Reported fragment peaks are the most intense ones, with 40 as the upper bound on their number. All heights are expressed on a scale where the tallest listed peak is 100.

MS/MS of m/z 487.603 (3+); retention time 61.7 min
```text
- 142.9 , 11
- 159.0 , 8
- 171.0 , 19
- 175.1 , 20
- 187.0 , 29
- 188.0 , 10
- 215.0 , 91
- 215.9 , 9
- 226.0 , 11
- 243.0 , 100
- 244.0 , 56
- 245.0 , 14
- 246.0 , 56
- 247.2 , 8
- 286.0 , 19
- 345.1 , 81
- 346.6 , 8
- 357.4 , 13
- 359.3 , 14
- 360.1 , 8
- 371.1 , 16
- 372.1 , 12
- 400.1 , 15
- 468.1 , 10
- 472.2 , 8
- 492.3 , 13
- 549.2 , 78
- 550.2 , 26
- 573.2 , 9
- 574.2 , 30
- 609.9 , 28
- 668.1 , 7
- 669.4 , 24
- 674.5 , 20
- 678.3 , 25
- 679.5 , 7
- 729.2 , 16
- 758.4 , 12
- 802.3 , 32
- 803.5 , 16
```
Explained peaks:
175.1  y1
246.0  y2
345.1  y3
492.3  y4
549.2  y5
678.3  y6
609.9  y11^2
674.5  y12^2
243.0  b2
669.4  b6
215.0  a2
550.2  y5 M+1
679.5  y6 M+1
Call: IENKLANEGFVAR [very high]
Chemical formula: C64H105N19O20; Monoisotopic mass: 1459.7783 Da; Bond coverage: 9 of 12; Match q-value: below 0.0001; Protein match: Valine--tRNA ligase (valS, Q8XCB3); Protein positions: 906-918; Organism: Escherichia coli; Measured neutral mass: 1459.787 Da

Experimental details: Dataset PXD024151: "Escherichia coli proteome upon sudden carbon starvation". Species: Escherichia coli. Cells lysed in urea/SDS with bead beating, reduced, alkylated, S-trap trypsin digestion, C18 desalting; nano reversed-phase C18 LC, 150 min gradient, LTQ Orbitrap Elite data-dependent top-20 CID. Sample details: material: cells. Proteolytic enzyme: trypsin. The mass spectrometer used was LTQ Orbitrap Elite, with CID as the fragmentation method. Expect fragment mass errors of up to 0.5 m/z.